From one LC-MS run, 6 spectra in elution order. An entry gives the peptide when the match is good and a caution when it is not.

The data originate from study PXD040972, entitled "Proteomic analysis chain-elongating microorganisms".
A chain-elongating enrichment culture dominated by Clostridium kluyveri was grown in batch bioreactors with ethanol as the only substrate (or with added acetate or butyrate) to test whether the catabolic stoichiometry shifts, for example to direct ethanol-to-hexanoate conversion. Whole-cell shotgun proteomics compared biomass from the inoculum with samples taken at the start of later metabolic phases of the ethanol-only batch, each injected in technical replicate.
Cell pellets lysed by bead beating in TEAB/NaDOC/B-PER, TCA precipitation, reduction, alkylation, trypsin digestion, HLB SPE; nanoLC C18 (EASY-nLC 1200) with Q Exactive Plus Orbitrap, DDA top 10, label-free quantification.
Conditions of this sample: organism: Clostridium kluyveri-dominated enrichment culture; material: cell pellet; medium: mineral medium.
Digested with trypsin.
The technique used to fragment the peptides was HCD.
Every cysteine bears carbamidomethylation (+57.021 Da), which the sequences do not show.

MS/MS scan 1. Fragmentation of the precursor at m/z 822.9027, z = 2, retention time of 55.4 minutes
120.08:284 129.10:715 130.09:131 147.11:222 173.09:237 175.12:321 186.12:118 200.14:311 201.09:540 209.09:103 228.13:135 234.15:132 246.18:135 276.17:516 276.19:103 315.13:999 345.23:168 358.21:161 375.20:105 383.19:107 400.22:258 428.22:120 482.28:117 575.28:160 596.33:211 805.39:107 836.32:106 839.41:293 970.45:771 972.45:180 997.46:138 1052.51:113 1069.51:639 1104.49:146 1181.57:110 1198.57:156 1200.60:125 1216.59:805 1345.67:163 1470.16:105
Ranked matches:
1. AENIFVMNENHAVR as its M+1 isotope [0.99]
Explained intensity: 66%
Cleavages seen: 10 of 13
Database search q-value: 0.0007
Fragment annotation: y1 (175.12) | y3 (345.23) | y4 (482.28) | y5 (596.33) | y7 (839.41) | y8 (970.45) | y9 (1069.51) | y10 (1216.59) | b2 (201.09) | b3 (315.13) | b4 (428.22) | b5 (575.28) | b7 (805.39) | y9-NH3 (1052.51) | y10-H2O (1198.57) | a2 (173.09) | a4 (400.22) | int. NI-CO (200.14) | int. NI (228.13) | int. NIF (375.20) | immonium F (120.08)

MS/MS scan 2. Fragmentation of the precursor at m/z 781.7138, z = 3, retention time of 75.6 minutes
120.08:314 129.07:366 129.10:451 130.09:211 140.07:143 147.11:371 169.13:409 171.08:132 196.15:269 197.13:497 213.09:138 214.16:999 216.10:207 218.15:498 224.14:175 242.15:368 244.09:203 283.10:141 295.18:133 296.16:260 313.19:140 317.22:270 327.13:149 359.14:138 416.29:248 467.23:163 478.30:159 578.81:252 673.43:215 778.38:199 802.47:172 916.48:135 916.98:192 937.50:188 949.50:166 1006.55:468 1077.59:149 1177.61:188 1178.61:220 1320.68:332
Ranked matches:
1. ETNTPM[Oxidation]NISETGISKEDFLAK as its M+2 isotope [0.60]
2. none of these [0.40]
Fragment annotation: y1 (147.11) | y2 (218.15) | y4 (478.30) | y8 (937.50) | y1-H2O (129.10) | y1-NH3 (130.09) | y12-NH3 (1320.68) | b2-H2O (213.09) | b3-H2O (327.13) | int. PM[Oxidation]N (359.14) | immonium F (120.08)

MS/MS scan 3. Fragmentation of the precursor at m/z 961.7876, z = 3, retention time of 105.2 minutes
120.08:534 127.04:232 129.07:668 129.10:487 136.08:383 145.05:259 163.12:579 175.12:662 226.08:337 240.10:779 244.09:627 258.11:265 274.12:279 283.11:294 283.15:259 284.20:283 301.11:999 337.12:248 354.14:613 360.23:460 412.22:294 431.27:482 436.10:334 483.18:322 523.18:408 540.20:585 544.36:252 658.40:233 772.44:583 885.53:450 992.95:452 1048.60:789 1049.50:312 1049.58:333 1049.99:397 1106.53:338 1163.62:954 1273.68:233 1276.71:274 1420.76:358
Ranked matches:
1. EQNEGLIICCDEGSIDYLNNLAGKR as its M+2 isotope [0.99]
Explained intensity: 74%
Cleavages seen: 14 of 24
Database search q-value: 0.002
Fragment annotation: y1 (175.12) | y3 (360.23) | y4 (431.27) | y5 (544.36) | y6 (658.40) | y7 (772.44) | y8 (885.53) | y9 (1048.60) | y10 (1163.62) | y11 (1276.71) | y13 (1420.76) | y17 2+ (992.95) | y18 2+ (1049.50) | b2 (258.11) | b2-H2O (240.10) | b3-H2O (354.14) | b4-H2O (483.18) | b5-H2O (540.20) | int. AG (129.07) | int. NE-H2O (226.08) | int. NE (244.09) | int. IC (274.12) | int. NEG-H2O (283.11) | int. GLI (284.20) | int. NEG (301.11) | int. CCD (436.10) | immonium Y (136.08)

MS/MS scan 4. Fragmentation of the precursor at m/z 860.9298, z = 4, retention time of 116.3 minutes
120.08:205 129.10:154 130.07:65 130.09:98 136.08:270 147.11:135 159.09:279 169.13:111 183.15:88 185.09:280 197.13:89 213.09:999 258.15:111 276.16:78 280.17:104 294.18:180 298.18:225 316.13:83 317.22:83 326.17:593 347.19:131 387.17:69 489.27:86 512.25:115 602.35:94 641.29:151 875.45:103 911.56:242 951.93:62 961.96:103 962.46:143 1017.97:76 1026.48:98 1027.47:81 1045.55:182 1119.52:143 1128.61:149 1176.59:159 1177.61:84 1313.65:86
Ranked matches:
1. KNALEHLECAWEN[Deamidated]GFTPLTVGCPVIIGDGLK as its M+1 isotope [0.55]
2. none of these [0.45]
Fragment annotation: y1 (147.11) | y3 (317.22) | y5 (489.27) | y6 (602.35) | y9 (911.56) | y11 (1128.61) | b6 2+ (347.19) | y1-H2O (129.10) | y1-NH3 (130.09) | int. TVG (258.15) | int. AWE (387.17) | immonium F (120.08) | immonium W (159.09)

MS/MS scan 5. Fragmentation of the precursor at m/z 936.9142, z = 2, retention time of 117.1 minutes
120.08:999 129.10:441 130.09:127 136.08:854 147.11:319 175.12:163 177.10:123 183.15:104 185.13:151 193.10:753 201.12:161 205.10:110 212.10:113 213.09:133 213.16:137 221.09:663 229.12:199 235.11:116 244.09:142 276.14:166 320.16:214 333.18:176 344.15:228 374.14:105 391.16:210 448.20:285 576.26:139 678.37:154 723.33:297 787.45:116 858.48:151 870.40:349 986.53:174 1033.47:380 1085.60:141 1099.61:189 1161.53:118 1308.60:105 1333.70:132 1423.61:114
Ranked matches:
1. GYVEDFQYFFQDADK as its M+1 isotope [0.99]
Explained intensity: 75%
Cleavages seen: 11 of 14
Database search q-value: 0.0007
Fragment annotation: y1 (147.11) | y3 (333.18) | y4 (448.20) | y5 (576.26) | y6 (723.33) | y7 (870.40) | y8 (1033.47) | y10 (1308.60) | y11 (1423.61) | b2 (221.09) | b3 (320.16) | y1-H2O (129.10) | y1-NH3 (130.09) | a2 (193.10) | int. VE-CO (201.12) | int. VE (229.12) | int. QD (244.09) | int. FQ (276.14) | int. VED (344.15) | int. DFQ (391.16) | immonium F (120.08) | immonium Y (136.08)

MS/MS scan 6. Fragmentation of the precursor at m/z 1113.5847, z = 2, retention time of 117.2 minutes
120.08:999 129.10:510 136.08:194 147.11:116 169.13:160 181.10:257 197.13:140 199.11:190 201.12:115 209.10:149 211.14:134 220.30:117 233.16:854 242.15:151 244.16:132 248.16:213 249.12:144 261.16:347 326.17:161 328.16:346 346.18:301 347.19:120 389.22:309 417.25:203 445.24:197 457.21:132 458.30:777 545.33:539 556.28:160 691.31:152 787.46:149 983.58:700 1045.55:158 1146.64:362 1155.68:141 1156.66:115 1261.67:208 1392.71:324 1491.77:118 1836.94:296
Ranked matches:
1. FIQPTFVMDYPVEISPLTK as its M+1 isotope [0.99]
Explained intensity: 87%
Cleavages seen: 12 of 18
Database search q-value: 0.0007
Fragment annotation: y1 (147.11) | y2 (248.16) | y4 (458.30) | y5 (545.33) | y7 (787.46) | y9 (983.58) | y10 (1146.64) | y11 (1261.67) | y12 (1392.71) | y13 (1491.77) | y16 (1836.94) | b2 (261.16) | b3 (389.22) | y1-H2O (129.10) | a2 (233.16) | int. PV-CO (169.13) | int. PT-H2O (181.10) | int. PV (197.13) | int. PT (199.11) | int. IS (201.12) | int. PL (211.14) | int. IQ (242.15) | int. TF (249.12) | int. PVE (326.17) | int. PTF-H2O (328.16) | int. PTF (346.18) | int. PTFV (445.24) | int. PTFVMD (691.31) | immonium F (120.08) | immonium Y (136.08)